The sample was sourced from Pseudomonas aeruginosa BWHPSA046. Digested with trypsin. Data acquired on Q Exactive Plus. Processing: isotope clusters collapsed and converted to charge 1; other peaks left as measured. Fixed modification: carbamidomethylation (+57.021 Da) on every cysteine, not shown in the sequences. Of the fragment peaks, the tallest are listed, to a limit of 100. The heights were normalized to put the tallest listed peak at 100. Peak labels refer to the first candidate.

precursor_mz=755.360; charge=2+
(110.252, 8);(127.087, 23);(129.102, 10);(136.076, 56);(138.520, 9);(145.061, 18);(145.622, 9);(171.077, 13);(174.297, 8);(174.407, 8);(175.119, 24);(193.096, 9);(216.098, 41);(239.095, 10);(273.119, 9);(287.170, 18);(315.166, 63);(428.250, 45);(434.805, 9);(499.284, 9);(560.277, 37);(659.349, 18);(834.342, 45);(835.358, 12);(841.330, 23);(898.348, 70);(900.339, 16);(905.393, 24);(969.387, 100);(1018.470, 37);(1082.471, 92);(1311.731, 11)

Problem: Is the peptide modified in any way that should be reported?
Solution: Yes. Mods: oxidation on M11.

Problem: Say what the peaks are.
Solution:
y10	969.39
y11	1082.47
y9	898.35
b4	315.17
b5	428.25
b3	216.10
y11-CH4SO	1018.47
y1	175.12
y10-CH4SO	905.39
y8	841.33
b2	145.06
a4	287.17
AGSG internal	273.12

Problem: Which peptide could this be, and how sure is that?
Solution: SGAVIIAGSGM[Oxidation]CTGGR, high

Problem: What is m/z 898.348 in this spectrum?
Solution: Identity of m/z 898.348: y9 - the last 9 residues (GSGMCTGGR), charge 1+.

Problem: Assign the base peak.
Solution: You are looking at y10 at m/z 969.387, which corresponds to the last 10 residues (AGSGMCTGGR), charge 1+.

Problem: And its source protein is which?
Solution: MBL fold metallo-hydrolase (DT376_10730, A0A0C7AL85), residues 337 to 352; the same sequence is also encoded elsewhere (other genes: 5).

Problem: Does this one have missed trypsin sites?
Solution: None were missed.